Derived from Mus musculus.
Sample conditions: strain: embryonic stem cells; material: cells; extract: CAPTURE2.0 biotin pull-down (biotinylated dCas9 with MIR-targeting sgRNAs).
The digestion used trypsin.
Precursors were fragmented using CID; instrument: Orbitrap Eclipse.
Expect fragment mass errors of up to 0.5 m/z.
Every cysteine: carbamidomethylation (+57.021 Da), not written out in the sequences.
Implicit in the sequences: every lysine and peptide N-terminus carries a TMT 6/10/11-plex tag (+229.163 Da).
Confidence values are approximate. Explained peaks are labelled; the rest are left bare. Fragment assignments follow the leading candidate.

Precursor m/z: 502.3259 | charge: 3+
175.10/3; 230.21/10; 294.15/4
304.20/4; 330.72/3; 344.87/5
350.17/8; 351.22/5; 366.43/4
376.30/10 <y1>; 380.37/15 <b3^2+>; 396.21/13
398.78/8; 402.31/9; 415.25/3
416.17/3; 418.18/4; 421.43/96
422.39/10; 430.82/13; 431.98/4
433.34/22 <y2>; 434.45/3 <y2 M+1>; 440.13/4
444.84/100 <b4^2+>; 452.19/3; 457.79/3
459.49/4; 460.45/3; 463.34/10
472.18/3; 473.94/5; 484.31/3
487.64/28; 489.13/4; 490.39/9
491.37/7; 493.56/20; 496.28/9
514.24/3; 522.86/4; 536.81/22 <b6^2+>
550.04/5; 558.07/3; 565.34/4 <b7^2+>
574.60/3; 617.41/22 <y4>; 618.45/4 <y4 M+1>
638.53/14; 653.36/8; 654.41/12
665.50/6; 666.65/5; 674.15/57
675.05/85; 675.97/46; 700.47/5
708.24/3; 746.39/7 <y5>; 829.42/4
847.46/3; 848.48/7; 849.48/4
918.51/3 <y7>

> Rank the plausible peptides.
1) KTAEIAGK [99%]

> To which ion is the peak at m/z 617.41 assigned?
m/z 617.41 = y4; the last 4 residues (IAGK), charge 1+.

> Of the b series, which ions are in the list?
b3, b4, b6 and b7.

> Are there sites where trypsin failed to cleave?
The number of missed sites is 1: after K1.